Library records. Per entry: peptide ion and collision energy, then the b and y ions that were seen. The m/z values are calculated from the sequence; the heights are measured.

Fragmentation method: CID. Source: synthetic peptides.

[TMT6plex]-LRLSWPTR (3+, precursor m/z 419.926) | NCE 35
* 175.119	33% y1
* 187.113	9% y3 2+
* 250.181	26% b2 2+
* 276.167	4% y2
* 280.153	2% y4 2+
* 306.723	4% b3 2+
* 343.254	7% b1
* 350.239	11% b4 2+
* 373.219	82% y3
* 443.279	27% b5 2+
* 458.262	2% y7 2+
* 491.805	20% b6 2+
* 499.355	1% b2
* 542.329	100% b7 2+
* 559.299	20% y4
* 612.439	2% b3
* 646.331	14% y5
* 699.471	2% b4
* 759.415	9% y6
* 885.551	4% b5

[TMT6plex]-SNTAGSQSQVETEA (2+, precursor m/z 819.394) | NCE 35
* 320.145	17% y3
* 431.245	17% b2
* 449.188	21% y4
* 532.293	17% b3
* 548.256	25% y5
* 603.330	50% b4
* 660.351	92% b5
* 676.315	8% y6
* 747.383	17% b6
* 763.347	33% y7
* 875.442	62% b7
* 891.405	8% y8
* 962.474	17% b8
* 978.437	8% y9
* 1035.459	29% y10
* 1090.533	75% b9
* 1106.496	8% y11
* 1189.601	100% b10
* 1318.644	54% b11
* 1419.691	17% b12

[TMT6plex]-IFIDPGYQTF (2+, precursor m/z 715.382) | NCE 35
* 267.134	26% y2
* 343.254	15% b1
* 395.193	26% y3
* 490.323	15% b2
* 558.256	4% y4
* 603.407	56% b3
* 718.434	56% b4
* 827.357	44% y7
* 872.508	19% b6
* 1035.571	100% b7
* 1087.510	7% y9
* 1163.630	70% b8

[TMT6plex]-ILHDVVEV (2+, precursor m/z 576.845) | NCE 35
* 247.129	3% y2
* 343.254	1% b1
* 346.197	4% y3
* 354.716	18% b4 2+
* 404.250	61% b5 2+
* 405.721	5% y7 2+
* 445.266	2% y4
* 453.784	45% b6 2+
* 456.338	2% b2
* 518.305	100% b7 2+
* 560.293	2% y5
* 593.397	3% b3
* 708.424	5% b4
* 807.493	19% b5
* 906.561	18% b6

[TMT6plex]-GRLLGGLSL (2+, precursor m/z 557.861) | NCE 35
* 219.134	19% y2
* 287.192	3% b1
* 335.234	8% b4 2+
* 363.745	7% b5 2+
* 392.256	29% b6 2+
* 414.769	2% y8 2+
* 443.293	12% b2
* 446.261	1% y5
* 448.798	49% b7 2+
* 492.314	100% b8 2+
* 669.461	5% b4
* 672.429	1% y7
* 726.482	3% b5
* 783.504	10% b6
* 828.530	2% y8
* 896.588	21% b7
* 983.620	4% b8

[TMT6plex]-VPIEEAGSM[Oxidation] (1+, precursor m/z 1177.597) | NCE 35
* 329.239	3% b1
* 381.144	1% y4
* 426.291	2% b2
* 510.186	3% y5
* 539.375	13% b3
* 639.229	3% y6
* 668.418	32% b4
* 797.461	54% b5
* 849.366	100% y8
* 868.498	59% b6
* 925.519	34% b7
* 1012.551	65% b8

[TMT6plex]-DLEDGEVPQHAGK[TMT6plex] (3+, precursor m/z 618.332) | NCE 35
* 188.642	1% y1 2+
* 321.200	25% y4 2+
* 345.197	21% b1
* 376.276	24% y1
* 385.230	3% y5 2+
* 433.297	100% y2
* 458.281	3% b2
* 483.290	50% y7 2+
* 504.334	51% y3
* 547.811	5% y8 2+
* 576.322	26% y9 2+
* 587.324	13% b3
* 633.836	3% y10 2+
* 641.393	21% y4
* 675.330	18% b10 2+
* 702.351	24% b4
* 710.849	17% b11 2+
* 739.360	5% b12 2+
* 754.899	31% y12 2+
* 759.372	4% b5
* 769.452	4% y5
* 866.505	19% y6
* 888.415	42% b6
* 965.573	1% y7
* 987.483	59% b7
* 1212.595	10% b9

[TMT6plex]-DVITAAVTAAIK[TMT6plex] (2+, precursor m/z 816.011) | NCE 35
* 345.197	55% b1
* 376.276	60% y1
* 416.279	20% y6 2+
* 444.266	62% b2
* 489.360	40% y2
* 557.350	65% b3
* 560.397	47% y3
* 631.434	45% y4
* 658.397	41% b4
* 729.434	67% b5
* 732.482	100% y5
* 800.472	86% b6
* 831.550	50% y6
* 899.540	81% b7
* 902.587	68% y7
* 973.624	48% y8
* 1000.588	29% b8
* 1071.625	11% b9
* 1074.672	88% y9
* 1142.662	56% b10
* 1187.756	41% y10
* 1255.746	18% b11
* 1286.824	19% y11

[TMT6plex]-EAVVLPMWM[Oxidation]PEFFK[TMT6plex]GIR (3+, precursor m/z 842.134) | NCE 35
* 430.250	17% b2
* 498.813	17% y6 2+
* 529.318	33% b3
* 611.861	33% y8 2+
* 628.387	50% b4
* 741.471	100% b5
* 892.465	50% y12 2+
* 949.007	17% y13 2+
* 969.564	33% b7
* 998.541	17% y14 2+
* 1222.715	67% y8

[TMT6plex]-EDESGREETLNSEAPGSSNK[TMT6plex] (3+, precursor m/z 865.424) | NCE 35
* 359.213	5% b1
* 376.276	8% y1
* 409.732	17% y6 2+
* 445.251	4% y7 2+
* 452.222	4% b6 2+
* 474.240	30% b2
* 490.319	5% y2
* 516.743	5% b7 2+
* 577.351	11% y3
* 581.265	12% b8 2+
* 603.282	12% b3
* 631.789	4% b9 2+
* 664.383	10% y4
* 666.852	2% y11 2+
* 688.331	8% b10 2+
* 690.314	3% b4
* 717.375	2% y12 2+
* 721.404	13% y5
* 745.352	15% b11 2+
* 747.336	3% b5
* 788.868	11% b12 2+
* 818.457	100% y6
* 846.418	8% y14 2+
* 853.389	20% b13 2+
* 888.908	57% b14 2+
* 889.494	81% y7
* 903.437	1% b6
* 924.468	3% y15 2+
* 937.434	5% b15 2+
* 952.979	3% y16 2+
* 965.945	5% b16 2+
* 996.495	22% y17 2+
* 1009.461	6% b17 2+
* 1018.537	6% y8
* 1032.479	2% b7
* 1052.977	13% b18 2+
* 1061.016	46% y18 2+
* 1105.569	9% y9
* 1109.999	10% b19 2+
* 1118.530	19% y19 2+
* 1161.522	2% b8
* 1219.612	51% y10
* 1262.570	1% b9
* 1332.696	3% y11
* 1375.654	2% b10
* 1433.743	4% y12
* 1489.697	3% b11
* 1562.786	2% y13
* 1691.828	1% y14
* 1705.771	5% b13
* 1776.808	11% b14

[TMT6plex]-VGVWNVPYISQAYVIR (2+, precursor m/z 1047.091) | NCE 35
* 329.239	4% b1
* 386.260	7% b2
* 485.328	14% b3
* 550.335	1% y4
* 605.335	1% y10 2+
* 621.372	3% y5
* 671.408	9% b4
* 749.430	1% y6
* 785.451	41% b5
* 804.930	2% y13 2+
* 836.462	8% y7
* 854.464	2% y14 2+
* 882.975	3% y15 2+
* 884.519	54% b6
* 949.547	5% y8
* 981.572	2% b7
* 1112.610	2% y9
* 1144.635	4% b8
* 1209.663	100% y10
* 1257.719	8% b9
* 1308.731	17% y11
* 1344.751	2% b10
* 1422.774	17% y12
* 1472.810	1% b11
* 1608.853	23% y13
* 1706.910	3% b13
* 1707.922	4% y14
* 1764.943	19% y15
* 1805.979	2% b14
* 1919.063	5% b15